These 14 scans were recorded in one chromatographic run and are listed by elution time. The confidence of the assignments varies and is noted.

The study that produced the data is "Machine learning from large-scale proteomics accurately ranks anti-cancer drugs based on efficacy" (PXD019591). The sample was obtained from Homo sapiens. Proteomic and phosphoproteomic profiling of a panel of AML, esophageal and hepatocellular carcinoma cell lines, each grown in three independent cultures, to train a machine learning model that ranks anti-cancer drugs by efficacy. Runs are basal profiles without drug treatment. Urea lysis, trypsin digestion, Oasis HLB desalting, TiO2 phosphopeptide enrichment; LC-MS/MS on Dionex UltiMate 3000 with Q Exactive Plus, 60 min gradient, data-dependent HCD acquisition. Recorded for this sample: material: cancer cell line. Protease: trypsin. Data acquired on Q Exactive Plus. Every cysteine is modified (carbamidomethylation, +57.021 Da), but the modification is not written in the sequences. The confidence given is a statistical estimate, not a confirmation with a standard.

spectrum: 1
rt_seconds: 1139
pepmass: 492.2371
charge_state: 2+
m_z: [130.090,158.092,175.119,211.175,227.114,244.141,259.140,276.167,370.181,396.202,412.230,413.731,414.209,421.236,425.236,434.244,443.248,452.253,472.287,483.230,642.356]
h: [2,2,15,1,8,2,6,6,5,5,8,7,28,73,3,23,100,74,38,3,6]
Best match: SRTS(+79.97)PVTR
Posterior probability: 0.95
Error: -0.1 ppm
Fragment ions: y1 175.119, y2 276.167, y4 472.287, b2 244.141, y1-17 158.092, y2-17 259.140, y6-98 642.356, b2-17 227.114, b4-98 414.209, prec-98^2 443.248, prec-18^2 483.230

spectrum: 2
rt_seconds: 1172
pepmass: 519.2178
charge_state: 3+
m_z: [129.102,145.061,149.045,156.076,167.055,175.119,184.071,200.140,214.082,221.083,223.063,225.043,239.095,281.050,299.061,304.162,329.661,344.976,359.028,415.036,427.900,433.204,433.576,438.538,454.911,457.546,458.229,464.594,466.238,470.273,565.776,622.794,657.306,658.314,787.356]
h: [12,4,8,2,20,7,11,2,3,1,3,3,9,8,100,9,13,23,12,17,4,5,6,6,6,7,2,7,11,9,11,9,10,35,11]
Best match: SGS(+79.97)GGGSAKEPQEER
Posterior probability: 0.95
Error: +0.3 ppm
Fragment ions: y1 175.119, y2 304.162, y3 433.204, y5 658.314, y5^2 329.661, y6 787.356, y7^2 458.229, y10^2 565.776, y12^2 622.794, b2 145.061, y13-98^2 657.306, b3-98 214.082

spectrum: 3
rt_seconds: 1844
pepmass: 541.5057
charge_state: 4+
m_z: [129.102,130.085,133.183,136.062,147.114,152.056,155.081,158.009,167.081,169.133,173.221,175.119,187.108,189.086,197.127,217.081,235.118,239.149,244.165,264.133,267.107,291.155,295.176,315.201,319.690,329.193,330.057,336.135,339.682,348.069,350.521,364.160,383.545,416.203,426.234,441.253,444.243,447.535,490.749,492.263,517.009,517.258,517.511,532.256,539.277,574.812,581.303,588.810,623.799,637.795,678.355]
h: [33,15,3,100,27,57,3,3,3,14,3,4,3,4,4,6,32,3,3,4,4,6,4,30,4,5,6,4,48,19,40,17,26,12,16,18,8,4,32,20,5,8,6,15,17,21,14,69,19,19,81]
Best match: VRANS(+79.97)KSEGS(+79.97)PVLPHEPAK
Posterior probability: 0.60
Not ruled out: VRANSKS(+79.97)EGS(+79.97)PVLPHEPAK (prob. 0.20); VRANS(+79.97)KS(+79.97)EGSPVLPHEPAK (prob. 0.10)
These differ only in where the modification sits.
Fragment ions for the leading candidate: y1 147.114, y3 315.201, y4 444.243, y5 581.303, y5^2 291.155, y6 678.355, y6^2 339.682, b4 441.253, y1-18 129.102, y1-17 130.085, y4-18 426.234, b2-17 239.149, b6-98^2 319.690, b12-98^2 637.795, prec-98^4 517.009, int(PHE) 364.160, prec-98^4 13C 517.258, prec-98^4 13C2 517.511

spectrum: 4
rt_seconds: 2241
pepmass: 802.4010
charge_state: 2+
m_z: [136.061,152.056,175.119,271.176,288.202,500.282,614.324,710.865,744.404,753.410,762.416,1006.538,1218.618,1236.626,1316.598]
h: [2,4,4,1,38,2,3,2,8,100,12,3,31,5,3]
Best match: LGS(+79.97)QPIRASNPDLR
Posterior probability: 0.75
Not ruled out: LGSQPIRAS(+79.97)NPDLR (prob. 0.15)
These differ only in where the modification sits.
Fragment ions for the leading candidate: y1 175.119, y2 288.202, y4 500.282, y5 614.324, b12 1316.598, y2-17 271.176, b10-98 1006.538, b12-98 1218.618, prec-98^2 753.410

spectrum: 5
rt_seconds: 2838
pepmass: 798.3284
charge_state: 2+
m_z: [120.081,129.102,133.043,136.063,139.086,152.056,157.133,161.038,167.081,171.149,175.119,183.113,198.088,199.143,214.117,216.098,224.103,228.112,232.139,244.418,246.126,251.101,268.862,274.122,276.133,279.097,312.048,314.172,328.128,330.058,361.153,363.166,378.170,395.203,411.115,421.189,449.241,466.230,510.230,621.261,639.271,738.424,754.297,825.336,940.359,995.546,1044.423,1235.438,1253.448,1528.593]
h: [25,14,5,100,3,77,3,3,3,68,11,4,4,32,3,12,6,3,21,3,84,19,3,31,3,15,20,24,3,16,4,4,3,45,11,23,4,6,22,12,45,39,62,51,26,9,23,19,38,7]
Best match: CIFMSETQSSPT(+79.97)K
Posterior probability: 0.45
Not ruled out: CIFMSETQSS(+79.97)PTK (prob. 0.25); CIFMS(+79.97)ETQSSPTK (prob. 0.10); CIFMSETQS(+79.97)SPTK (prob. 0.05)
These differ only in where the modification sits.
Fragment ions for the leading candidate: y2 328.128, y9 1044.423, b2 274.122, b3 421.189, b5 639.271, y1-18 129.102, y8-17 940.359, b5-18 621.261, a1 133.043, a2 246.126, imm. F 120.081

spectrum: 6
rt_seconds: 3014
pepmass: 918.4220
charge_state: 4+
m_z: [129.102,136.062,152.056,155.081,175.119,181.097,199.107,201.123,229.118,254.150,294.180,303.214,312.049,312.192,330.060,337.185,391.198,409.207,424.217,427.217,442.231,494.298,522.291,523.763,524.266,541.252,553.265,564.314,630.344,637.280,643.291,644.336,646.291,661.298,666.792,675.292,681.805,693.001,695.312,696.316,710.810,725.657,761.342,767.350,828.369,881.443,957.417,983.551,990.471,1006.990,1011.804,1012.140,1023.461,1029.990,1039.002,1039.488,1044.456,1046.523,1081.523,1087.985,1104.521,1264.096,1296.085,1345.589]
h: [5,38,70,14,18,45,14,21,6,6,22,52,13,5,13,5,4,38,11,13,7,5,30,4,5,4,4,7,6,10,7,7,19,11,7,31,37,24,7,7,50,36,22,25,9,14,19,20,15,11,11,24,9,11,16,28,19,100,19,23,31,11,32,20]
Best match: DLPTIPGVTSPSSDEPPM(+15.99)EASQSHLRNS(+79.97)PEDKR
Posterior probability: 0.50
Not ruled out: DLPTIPGVTSPSSDEPPM(+15.99)EAS(+79.97)QSHLRNSPEDKR (prob. 0.20); DLPTIPGVTSPSSDEPPM(+15.99)EASQS(+79.97)HLRNSPEDKR (prob. 0.20)
These differ only in where the modification sits.
Fragment ions for the leading candidate: y1 175.119, y2 303.214, y5 644.336, y18^2 1087.985, y18^3 725.657, y23^2 1345.589, y28^3 1044.456, b2 229.118, b4 427.217, y17-98^2 990.471, y18-98^2 1039.002, b4-18 409.207, b5-18 522.291, a2 201.123, int(PGV) 254.150, int(LPT-18) 294.180, int(LPT) 312.192, int(PGVTS) 442.231

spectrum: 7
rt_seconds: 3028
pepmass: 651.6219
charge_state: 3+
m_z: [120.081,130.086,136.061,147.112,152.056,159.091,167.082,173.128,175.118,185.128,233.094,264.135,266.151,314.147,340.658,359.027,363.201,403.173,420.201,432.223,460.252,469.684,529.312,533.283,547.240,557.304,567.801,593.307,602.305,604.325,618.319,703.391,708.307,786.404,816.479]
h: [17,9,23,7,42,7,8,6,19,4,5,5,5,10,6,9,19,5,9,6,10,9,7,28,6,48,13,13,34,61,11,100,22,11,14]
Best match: HS(+79.97)NSNSVDDTIVALNMR
Posterior probability: 0.35
Not ruled out: HSNSNS(+79.97)VDDTIVALNMR (prob. 0.35); HSNS(+79.97)NSVDDTIVALNMR (prob. 0.25)
These differ only in where the modification sits.
Fragment ions for the leading candidate: y1 175.118, y3 420.201, y4 533.283, y5 604.325, y6 703.391, y7 816.479, y3-17 403.173, b7-98 708.307, b9-98^2 469.684, int(AL) 185.128

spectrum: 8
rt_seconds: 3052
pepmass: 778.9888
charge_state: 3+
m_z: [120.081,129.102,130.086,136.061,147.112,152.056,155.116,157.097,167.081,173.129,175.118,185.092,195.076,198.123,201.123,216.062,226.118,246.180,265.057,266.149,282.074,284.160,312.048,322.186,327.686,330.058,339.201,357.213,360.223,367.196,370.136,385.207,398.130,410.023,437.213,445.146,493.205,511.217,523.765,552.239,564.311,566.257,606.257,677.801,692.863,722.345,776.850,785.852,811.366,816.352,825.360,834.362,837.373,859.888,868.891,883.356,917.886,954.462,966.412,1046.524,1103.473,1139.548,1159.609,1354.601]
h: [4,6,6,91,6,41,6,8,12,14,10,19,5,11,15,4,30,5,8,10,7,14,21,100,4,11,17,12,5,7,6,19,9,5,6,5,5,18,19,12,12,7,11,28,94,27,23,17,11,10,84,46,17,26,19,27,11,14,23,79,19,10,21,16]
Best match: LSTTPS(+79.97)PTS(+79.97)SLHEDGVEDFR
Posterior probability: 0.35
Not ruled out: LSTTPS(+79.97)PTSS(+79.97)LHEDGVEDFR (prob. 0.30); LSTTPS(+79.97)PT(+79.97)SSLHEDGVEDFR (prob. 0.20)
These differ only in where the modification sits.
Fragment ions for the leading candidate: y1 175.118, y2 322.186, y3 437.213, y4 566.257, y6 722.345, y7 837.373, y8 966.412, y9 1103.473, y9^2 552.239, b2 201.123, y14-98^2 785.852, y16-98^2 917.886, b3-18 284.160, b4-18 385.207, a2 173.129, imm. F 120.081

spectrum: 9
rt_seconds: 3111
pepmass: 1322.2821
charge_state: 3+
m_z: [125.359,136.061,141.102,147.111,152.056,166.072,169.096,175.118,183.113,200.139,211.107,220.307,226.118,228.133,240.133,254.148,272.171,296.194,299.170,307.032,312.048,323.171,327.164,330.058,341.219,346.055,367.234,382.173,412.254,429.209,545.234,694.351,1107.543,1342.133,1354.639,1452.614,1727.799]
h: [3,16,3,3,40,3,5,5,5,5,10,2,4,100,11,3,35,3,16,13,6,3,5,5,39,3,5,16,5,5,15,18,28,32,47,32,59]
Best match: LNLAPAATTSNEPSGNNPPTHLSLDPTNAENTASQS(+79.97)PR
Posterior probability: 0.50
Not ruled out: LNLAPAATTSNEPSGNNPPTHLSLDPTNAENTAS(+79.97)QSPR (prob. 0.05)
These differ only in where the modification sits.
Fragment ions for the leading candidate: y1 175.118, y2 272.171, y13 1452.614, b2 228.133, b3 341.219, b4 412.254, y13-98 1354.639, b2-17 211.107, a2 200.139, int(AP-28) 141.102, int(AP) 169.096, int(APA) 240.133, int(NLA) 299.170

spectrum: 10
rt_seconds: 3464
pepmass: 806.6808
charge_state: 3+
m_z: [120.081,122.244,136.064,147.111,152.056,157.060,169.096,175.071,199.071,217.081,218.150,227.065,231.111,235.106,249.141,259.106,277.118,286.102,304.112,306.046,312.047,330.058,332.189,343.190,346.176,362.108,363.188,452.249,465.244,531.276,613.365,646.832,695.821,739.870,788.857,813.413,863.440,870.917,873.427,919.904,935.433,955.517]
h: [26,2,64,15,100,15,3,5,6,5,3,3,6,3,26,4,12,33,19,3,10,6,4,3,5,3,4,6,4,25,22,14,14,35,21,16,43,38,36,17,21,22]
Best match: SSEFEDFWRPPS(+79.97)PSASPASEK
Posterior probability: 0.95
Error: -0.3 ppm
Fragment ions: y1 147.111, y3 363.188, y5 531.276, y9 873.427, y13^2 695.821, y14^2 788.857, y16^2 919.904, b2 175.071, b3 304.112, y13-98^2 646.832, y14-98^2 739.870, y15-98^2 813.413, y16-98^2 870.917, y17-98^2 935.433, b2-18 157.060, b3-18 286.102, int(PA) 169.096, int(SE-18) 199.071, int(SE) 217.081, int(EF-18) 259.106, int(EF) 277.118, int(PPS(+79.97)) 362.108, imm. F 120.081

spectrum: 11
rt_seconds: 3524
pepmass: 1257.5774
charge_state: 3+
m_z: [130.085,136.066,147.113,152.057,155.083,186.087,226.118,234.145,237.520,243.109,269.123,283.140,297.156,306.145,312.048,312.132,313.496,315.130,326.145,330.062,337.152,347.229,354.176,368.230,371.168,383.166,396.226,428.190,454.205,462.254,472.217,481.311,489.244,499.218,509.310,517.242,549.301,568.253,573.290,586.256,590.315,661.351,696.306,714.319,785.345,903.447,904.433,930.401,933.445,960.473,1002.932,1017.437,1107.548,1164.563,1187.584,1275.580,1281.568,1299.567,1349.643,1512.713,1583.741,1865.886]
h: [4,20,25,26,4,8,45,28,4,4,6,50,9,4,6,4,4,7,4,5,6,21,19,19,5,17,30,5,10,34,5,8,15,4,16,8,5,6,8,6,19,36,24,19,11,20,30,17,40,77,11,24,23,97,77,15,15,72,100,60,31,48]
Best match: ASGAGGAGGQAYS(+79.97)PGQPQGLLGPQAYGQGFGGGQAQDLSK
Posterior probability: 0.99
Error: -0.5 ppm
Fragment ions: y1 147.113, y2 234.145, y3 347.229, y4 462.254, y5 590.315, y6 661.351, y9 903.447, y10 960.473, y11 1107.548, y12 1164.563, y14 1349.643, y15 1512.713, y16 1583.741, y19 1865.886, y19^2 933.445, y24^2 1187.584, b7 472.217, b9 586.256, b10 714.319, b11 785.345, y1-17 130.085, y5-17 573.290, y13-17 1275.580, b4-18 269.123, b5-18 326.145, b6-18 383.166, b7-18 454.205, b9-18 568.253, b10-18 696.306, b12-18 930.401, b13-98 1017.437, b16-98 1299.567, int(PG) 155.083, int(GQ) 186.087, int(QP) 226.118, int(GGQ) 243.109, int(PGQ) 283.140, int(PQA) 297.156, int(AQD) 315.130, int(QPQ) 354.176, int(PQGL) 396.226, int(PQGLL) 509.310, int(PQAYG) 517.242

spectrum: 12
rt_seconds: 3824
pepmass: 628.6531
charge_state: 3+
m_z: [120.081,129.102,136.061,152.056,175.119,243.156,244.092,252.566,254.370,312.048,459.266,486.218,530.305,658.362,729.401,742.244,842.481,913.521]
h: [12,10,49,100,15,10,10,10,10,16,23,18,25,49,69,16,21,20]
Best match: NEEDAAELVALAQAVNAR
Posterior probability: 0.90
Error: -0.5 ppm
Fragment ions: y1 175.119, y4 459.266, y5 530.305, y6 658.362, y7 729.401, y8 842.481, y9 913.521, b2 244.092, b7-17 742.244

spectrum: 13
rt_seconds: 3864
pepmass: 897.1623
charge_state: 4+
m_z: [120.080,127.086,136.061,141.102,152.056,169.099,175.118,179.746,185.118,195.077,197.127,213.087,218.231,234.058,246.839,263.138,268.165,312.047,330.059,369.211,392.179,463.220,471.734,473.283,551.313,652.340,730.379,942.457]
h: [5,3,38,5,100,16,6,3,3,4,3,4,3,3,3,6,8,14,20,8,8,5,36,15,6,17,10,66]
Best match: GPSPLVTMT(+79.97)PAVPAVTPVDEESSDGEPDQEAVQR
Posterior probability: 0.30
Not ruled out: GPSPLVTMTPAVPAVT(+79.97)PVDEESSDGEPDQEAVQR (prob. 0.10); GPS(+79.97)PLVTMTPAVPAVTPVDEESSDGEPDQEAVQR (prob. 0.05); GPSPLVT(+79.97)MTPAVPAVTPVDEESSDGEPDQEAVQR (prob. 0.05)
These differ only in where the modification sits.
Fragment ions for the leading candidate: y1 175.118, y4 473.283, y6 730.379, y8 942.457, y8^2 471.734, b6 551.313, y8-17^2 463.220, a2 127.086, int(PAV) 268.165, int(PAVT) 369.211

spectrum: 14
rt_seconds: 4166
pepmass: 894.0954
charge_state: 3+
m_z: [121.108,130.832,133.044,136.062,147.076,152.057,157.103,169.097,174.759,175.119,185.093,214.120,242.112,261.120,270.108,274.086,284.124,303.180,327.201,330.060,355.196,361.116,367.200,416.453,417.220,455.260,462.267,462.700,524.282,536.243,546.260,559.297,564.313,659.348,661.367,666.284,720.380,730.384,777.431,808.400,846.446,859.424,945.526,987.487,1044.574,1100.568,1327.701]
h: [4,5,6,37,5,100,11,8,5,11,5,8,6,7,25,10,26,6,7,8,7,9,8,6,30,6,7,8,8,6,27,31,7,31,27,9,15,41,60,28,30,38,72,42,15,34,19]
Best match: PSS(+79.97)LLGAAM(+15.99)PASTSAAALQEALENAGR
Posterior probability: 0.65
Not ruled out: PS(+79.97)SLLGAAM(+15.99)PASTSAAALQEALENAGR (prob. 0.20)
These differ only in where the modification sits.
Fragment ions for the leading candidate: y1 175.119, y3 303.180, y4 417.220, y5 546.260, y6 659.348, y7 730.384, y8 859.424, y9 987.487, y10 1100.568, b2 185.093, b4-98 367.200, int(AAA) 214.120, int(AAAL) 327.201